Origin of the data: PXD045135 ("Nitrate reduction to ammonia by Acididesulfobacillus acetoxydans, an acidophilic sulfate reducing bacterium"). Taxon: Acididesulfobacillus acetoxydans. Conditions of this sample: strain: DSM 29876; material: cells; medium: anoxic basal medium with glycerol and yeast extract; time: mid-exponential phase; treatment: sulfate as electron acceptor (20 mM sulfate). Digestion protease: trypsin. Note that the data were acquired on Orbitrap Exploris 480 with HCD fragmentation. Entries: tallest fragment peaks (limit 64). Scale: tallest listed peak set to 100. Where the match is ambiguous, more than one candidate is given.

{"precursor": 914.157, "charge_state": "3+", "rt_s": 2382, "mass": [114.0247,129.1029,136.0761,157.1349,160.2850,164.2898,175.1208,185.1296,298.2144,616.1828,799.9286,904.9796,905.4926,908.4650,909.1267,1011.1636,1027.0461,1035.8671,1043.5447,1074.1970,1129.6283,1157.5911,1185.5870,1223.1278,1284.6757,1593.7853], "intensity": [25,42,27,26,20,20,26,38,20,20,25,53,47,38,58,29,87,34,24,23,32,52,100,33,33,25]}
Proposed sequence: ALLEGGFPFPEGLKVPEYPANLPER
ID confidence: fairly confident
Chemical formula: C129H194N30O36
Theoretical neutral mass: 2739.4272 Da
Matched intensity: 52%
Backbone bonds with an ion: 8 of 24
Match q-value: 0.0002
Protein match: Altronate oxidoreductase (DEACI_0488, A0A8S0VYP0)
Measured neutral mass: 2739.449 Da
Interpreted peaks: 1185.5870 y_10 | 1027.0461 y_18++ | 904.9796 y_16++ | 1157.5911 y_21++ | 185.1296 b_2 | 908.4650 prec-NH3+++ | 1284.6757 y_11 | 136.0761 Imm-Y | 157.1349 a_2 | 175.1208 y_1 | 298.2144 b_3